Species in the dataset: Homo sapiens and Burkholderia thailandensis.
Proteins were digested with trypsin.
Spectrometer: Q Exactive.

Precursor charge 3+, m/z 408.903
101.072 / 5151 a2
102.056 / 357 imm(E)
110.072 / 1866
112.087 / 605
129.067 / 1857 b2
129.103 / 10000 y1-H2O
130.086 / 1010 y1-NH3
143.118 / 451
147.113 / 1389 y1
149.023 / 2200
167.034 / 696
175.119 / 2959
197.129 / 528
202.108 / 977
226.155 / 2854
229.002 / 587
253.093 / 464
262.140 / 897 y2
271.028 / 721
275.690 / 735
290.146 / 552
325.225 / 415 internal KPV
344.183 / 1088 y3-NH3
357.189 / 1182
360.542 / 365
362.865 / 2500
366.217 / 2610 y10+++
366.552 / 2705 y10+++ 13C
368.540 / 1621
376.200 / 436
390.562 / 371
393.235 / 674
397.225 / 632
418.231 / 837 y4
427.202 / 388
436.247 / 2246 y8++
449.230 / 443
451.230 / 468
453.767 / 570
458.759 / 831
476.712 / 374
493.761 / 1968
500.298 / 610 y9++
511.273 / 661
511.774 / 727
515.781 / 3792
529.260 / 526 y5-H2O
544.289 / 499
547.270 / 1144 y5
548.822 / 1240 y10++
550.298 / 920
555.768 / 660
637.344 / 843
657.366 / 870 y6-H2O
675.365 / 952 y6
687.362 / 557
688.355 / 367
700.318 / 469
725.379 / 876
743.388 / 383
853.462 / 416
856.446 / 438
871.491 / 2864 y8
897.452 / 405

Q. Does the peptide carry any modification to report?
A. Modifications to report: none.

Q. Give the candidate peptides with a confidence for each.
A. GAPKPVKEGVDK
Match probability: 99%